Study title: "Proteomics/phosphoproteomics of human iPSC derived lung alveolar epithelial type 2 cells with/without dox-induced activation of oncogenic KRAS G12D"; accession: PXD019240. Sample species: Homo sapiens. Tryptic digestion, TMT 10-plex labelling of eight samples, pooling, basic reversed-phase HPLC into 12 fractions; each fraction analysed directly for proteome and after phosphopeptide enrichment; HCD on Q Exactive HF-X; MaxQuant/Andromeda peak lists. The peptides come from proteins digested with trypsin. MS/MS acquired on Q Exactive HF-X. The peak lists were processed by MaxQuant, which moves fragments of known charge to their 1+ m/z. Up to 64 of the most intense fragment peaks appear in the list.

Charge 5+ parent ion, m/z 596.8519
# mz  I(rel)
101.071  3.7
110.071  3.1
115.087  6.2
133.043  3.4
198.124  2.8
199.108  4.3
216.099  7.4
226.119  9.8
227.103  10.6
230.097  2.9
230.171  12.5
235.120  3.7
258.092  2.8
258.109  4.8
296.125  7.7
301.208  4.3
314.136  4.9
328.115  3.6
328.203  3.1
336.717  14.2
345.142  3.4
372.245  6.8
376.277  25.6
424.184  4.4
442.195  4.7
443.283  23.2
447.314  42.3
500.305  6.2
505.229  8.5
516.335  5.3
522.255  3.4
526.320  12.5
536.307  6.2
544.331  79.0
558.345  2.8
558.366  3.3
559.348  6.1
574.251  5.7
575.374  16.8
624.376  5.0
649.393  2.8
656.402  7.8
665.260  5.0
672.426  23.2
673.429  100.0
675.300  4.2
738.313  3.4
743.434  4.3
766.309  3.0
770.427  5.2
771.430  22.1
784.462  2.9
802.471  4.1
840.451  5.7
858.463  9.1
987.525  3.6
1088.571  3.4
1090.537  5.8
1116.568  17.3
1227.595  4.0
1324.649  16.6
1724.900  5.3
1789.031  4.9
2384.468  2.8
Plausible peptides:
* [TMT6plex]-C[Carbamidomethyl]DC[Carbamidomethyl]TPC[Carbamidomethyl]GTEAC[Carbamidomethyl]DPHSGHC[Carbamidomethyl]LC[Carbamidomethyl]K[TMT6plex] [0.90]
Error: -1.2 ppm | Cleavages seen: 9 of 20 | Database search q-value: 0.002 | Source protein: Laminin subunit alpha-5 (LAMA5, O15230) | Precursor neutral mass: 2979.223 Da
Peak annotations:
ion	m/z
H immonium	110.071
C(cam) immonium	133.043
intact tag	230.171
y1	376.277
b2	505.229
y2	536.307
y3	649.393
b3	665.260
a4	738.313
b4	766.309
y7	1090.537
y8	1227.595
y9	1324.649